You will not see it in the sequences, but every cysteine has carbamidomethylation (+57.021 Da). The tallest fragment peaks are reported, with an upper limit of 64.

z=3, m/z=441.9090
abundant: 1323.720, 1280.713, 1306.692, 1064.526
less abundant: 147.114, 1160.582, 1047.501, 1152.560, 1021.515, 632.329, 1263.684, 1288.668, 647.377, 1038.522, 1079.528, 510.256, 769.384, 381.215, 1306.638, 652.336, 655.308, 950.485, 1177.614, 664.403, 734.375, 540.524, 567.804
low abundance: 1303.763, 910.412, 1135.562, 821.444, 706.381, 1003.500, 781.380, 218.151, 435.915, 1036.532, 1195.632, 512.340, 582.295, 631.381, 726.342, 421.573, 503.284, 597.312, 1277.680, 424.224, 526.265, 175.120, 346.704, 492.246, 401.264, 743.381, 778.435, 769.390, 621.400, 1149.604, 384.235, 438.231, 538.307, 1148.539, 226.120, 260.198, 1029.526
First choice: RLNK[Carbamyl]HEENLK (prob. 85%); else [Carbamyl]-RLNKHEENLK (prob. 5%)
The doubt is over which residue is modified.
Elemental formula: C55H94N20O18
Observed mass: 1322.705 Da
Order taken from the database: R1-N3
Identified fragments (best match):
m/z 1323.72: precursor+
m/z 1064.53: b8+
m/z 147.11: y1+
m/z 1160.58: b9-NH3+
m/z 1047.50: b8-NH3+
m/z 632.33: y5+
m/z 769.38: y6+
m/z 950.49: b7+
m/z 1177.61: b9+
m/z 821.44: b6+
m/z 1036.53: y8-H2O+
m/z 503.28: y4+
m/z 346.70: b5++
m/z 1149.60: y9-H2O+
m/z 384.24: b3+
m/z 538.31: b4-NH3+
m/z 260.20: y2+

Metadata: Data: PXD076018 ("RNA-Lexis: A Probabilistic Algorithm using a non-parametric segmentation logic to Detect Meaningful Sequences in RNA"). organism=Homo sapiens. Cleaved with trypsin. Note that the instrument was Orbitrap Exploris 480. The peak lists were processed by MaxQuant, which moves fragments of known charge to their 1+ m/z.